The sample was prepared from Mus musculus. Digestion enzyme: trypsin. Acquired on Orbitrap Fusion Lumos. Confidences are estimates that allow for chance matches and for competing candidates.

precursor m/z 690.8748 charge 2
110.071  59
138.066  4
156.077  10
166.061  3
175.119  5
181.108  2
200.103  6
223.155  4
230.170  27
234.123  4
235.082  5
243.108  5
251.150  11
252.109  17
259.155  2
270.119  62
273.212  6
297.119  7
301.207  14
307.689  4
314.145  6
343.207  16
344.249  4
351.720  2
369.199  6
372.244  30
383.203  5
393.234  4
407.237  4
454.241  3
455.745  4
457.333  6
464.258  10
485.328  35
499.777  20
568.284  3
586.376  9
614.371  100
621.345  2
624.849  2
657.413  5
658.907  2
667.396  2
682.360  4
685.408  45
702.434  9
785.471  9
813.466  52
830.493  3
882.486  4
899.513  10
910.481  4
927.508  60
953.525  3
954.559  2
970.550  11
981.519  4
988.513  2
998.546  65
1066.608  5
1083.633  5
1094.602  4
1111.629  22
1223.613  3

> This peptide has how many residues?
Number of residues: 11.

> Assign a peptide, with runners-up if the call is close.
{"(tmt)-AALEAQNALHN": 0.99}

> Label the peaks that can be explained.
y2	270.119
y3	383.203
y4	454.241
y5	568.284
b1	301.207
b2	372.244
b3	485.328
b4	614.371
b5	685.408
b6	813.466
b7	927.508
b8	998.546
b9	1111.629
b10^2	624.849
y2-H2O	252.109
b5-H2O	667.396
b7-NH3	910.481
b8-NH3	981.519
b9-NH3	1094.602
a1	273.212
a2	344.249
a3	457.333
a4	586.376
a5	657.413
a6	785.471
a7	899.513
a8	970.550
a9	1083.633
precursor-NH3^2	682.360
internal AQ	200.103
internal LH-CO	223.155
internal QN	243.108
internal LH	251.150
internal AQN	314.145
imm H	110.071
whole tag	230.170

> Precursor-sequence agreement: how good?
Theoretical m/z 690.8753; mass error -0.7 ppm.

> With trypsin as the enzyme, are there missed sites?
None were missed.